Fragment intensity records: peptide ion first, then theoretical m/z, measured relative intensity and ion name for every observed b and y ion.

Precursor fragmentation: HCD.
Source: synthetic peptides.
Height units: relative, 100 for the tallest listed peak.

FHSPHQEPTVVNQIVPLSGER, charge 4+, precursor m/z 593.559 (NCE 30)
175.119 5 y_1
181.095 1 y_3++
285.135 13 b_2
329.680 19 y_6++
361.183 2 y_3
367.672 1 b_6++
372.167 3 b_3
379.214 2 y_7++
420.544 1 b_11+++
432.193 3 b_7++
448.215 11 y_4
458.558 3 b_12+++
480.720 1 b_8++
501.244 5 b_13+++
531.244 12 b_9++
538.939 1 b_14+++
561.299 8 y_5
580.778 37 b_10++
606.278 2 b_5
630.312 23 b_11++
658.352 100 y_6
687.333 17 b_12++
734.337 3 b_6
751.363 22 b_13++
757.420 24 y_7
807.905 2 b_14++
863.379 6 b_7
870.504 4 y_8
1061.480 1 b_9
1160.548 3 b_10

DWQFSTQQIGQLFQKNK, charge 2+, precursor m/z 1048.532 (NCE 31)
147.113 5 y_1
261.156 27 y_2
302.114 61 b_2
389.251 27 y_3
430.172 81 b_3
517.309 28 y_4
577.241 31 b_4
664.273 8 b_5
664.378 49 y_5
777.462 24 y_6
833.949 8 y_14++
962.542 100 y_8
1075.626 37 y_9
1203.684 21 y_10
1331.743 10 y_11
1432.791 12 y_12
1519.823 12 y_13
1666.891 13 y_14

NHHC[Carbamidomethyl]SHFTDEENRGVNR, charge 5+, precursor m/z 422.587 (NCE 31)
175.119 39 y_1
195.088 10 b_3++
252.109 32 b_2
258.435 4 b_6+++
289.162 29 y_2
301.180 9 y_5++
358.202 100 y_6++
387.148 41 b_6++
388.230 3 y_3
389.168 4 b_3
422.723 93 y_7++
445.252 36 y_4
460.683 9 b_7++
487.244 79 y_8++
491.899 3 y_12+++
544.758 62 y_9++
568.720 15 b_9++
574.253 3 y_14+++
595.281 43 y_10++
636.231 8 b_5
668.816 22 y_11++
773.290 4 b_6

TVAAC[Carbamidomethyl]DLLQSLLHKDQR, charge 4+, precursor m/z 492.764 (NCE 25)
175.119 1 y_1
201.123 32 b_2
272.160 5 b_3
273.653 1 y_4++
303.178 15 y_2
342.183 3 y_5++
343.198 4 b_4
375.544 4 y_9+++
398.725 4 y_6++
413.239 11 y_10+++
418.204 3 y_3
450.933 2 y_11+++
455.267 4 y_7++
489.276 1 y_12+++
498.783 41 y_8++
503.228 5 b_5
542.619 45 y_13+++
546.299 5 y_4
562.812 100 y_9++
566.298 17 y_14+++
589.977 59 y_15+++
618.255 32 b_6
619.354 95 y_10++
623.000 4 y_16+++
675.896 19 y_11++
683.358 7 y_5
731.339 15 b_7
733.410 39 y_12++
796.442 3 y_6
813.425 47 y_13++
844.423 1 b_8
848.944 7 y_14++
884.462 1 y_15++
909.526 1 y_7
996.559 2 y_8

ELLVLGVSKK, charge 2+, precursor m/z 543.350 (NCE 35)
147.113 100 y_1
243.134 59 b_2
275.208 14 y_2
356.218 25 b_3
362.240 13 y_3
422.287 8 y_8++
518.330 31 y_5
631.414 51 y_6
730.482 26 y_7
843.566 23 y_8

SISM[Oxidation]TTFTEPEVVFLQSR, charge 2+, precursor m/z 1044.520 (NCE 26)
175.119 3 y_1
201.123 2 b_2
262.151 6 y_2
288.155 3 b_3
390.210 9 y_3
435.191 3 b_4
503.294 9 y_4
536.238 4 b_5
637.286 3 b_6
650.362 22 y_5
749.430 11 y_6
784.355 3 b_7
848.499 6 y_7
885.402 1 b_8
900.945 2 y_15++
944.461 6 y_16++
977.541 1 y_8
1014.445 4 b_9
1074.594 100 y_9
1203.637 32 y_10
1304.684 48 y_11
1451.753 32 y_12
1552.801 17 y_13
1653.848 9 y_14

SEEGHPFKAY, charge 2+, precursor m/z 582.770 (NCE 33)
182.081 91 y_1
217.082 91 b_2
253.118 49 y_2
346.124 8 b_3
381.213 47 y_3
381.700 10 y_6++
403.146 3 b_4
410.211 6 y_7++
456.714 11 b_8++
474.732 16 y_8++
492.233 40 b_9++
528.282 11 y_4
539.254 6 y_9++
540.205 86 b_5
625.334 100 y_5
637.258 10 b_6
762.393 7 y_6
784.326 22 b_7
819.415 16 y_7
912.421 26 b_8
948.457 22 y_8
983.458 8 b_9

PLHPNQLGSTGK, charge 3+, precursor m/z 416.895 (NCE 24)
147.113 6 y_1
174.605 1 b_3++
196.611 1 y_4++
204.134 8 y_2
211.144 2 b_2
225.121 1 y_5++
280.153 16 b_5++
281.663 1 y_6++
305.182 8 y_3
344.182 51 b_6++
348.203 32 b_3
392.214 13 y_4
400.724 5 b_7++
429.235 2 b_8++
449.235 100 y_5
451.241 36 y_9++
519.770 3 y_10++
559.299 15 b_5
562.320 33 y_6
576.312 7 y_11++
687.357 36 b_6
690.378 8 y_7
800.441 2 b_7
804.421 5 y_8
857.463 1 b_8
901.474 6 y_9

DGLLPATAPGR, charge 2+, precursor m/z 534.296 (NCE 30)
173.056 1 b_2
175.119 4 y_1
286.140 36 b_3
329.193 3 y_3
335.188 14 y_7++
391.730 3 y_8++
399.224 5 b_4
400.230 3 y_4
501.278 6 y_5
572.315 6 y_6
669.368 100 y_7
782.452 4 y_8

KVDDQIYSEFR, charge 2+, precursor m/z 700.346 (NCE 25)
228.171 24 b_2
322.187 66 y_2
343.198 24 b_3
451.230 7 y_3
458.225 72 b_4
538.262 25 y_4
586.283 8 b_5
636.299 6 y_10++
699.367 33 b_6
701.325 87 y_5
814.409 35 y_6
862.430 13 b_7
942.468 73 y_7
1057.495 33 y_8
1078.505 33 b_9
1172.522 100 y_9
1225.573 4 b_10
1271.590 41 y_10

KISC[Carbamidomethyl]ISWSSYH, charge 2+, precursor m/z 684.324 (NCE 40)
156.077 100 y_1
242.186 4 b_2
319.140 18 y_2
329.218 2 b_3
345.186 1 b_6++
406.172 9 y_3
489.249 1 b_4
493.204 11 y_4
525.258 1 b_9++
602.333 1 b_5
679.283 3 y_5
689.365 1 b_6
766.315 4 y_6
875.444 1 b_7
879.400 1 y_7
962.476 1 b_8
1039.430 1 y_8
1049.508 1 b_9
1126.462 2 y_9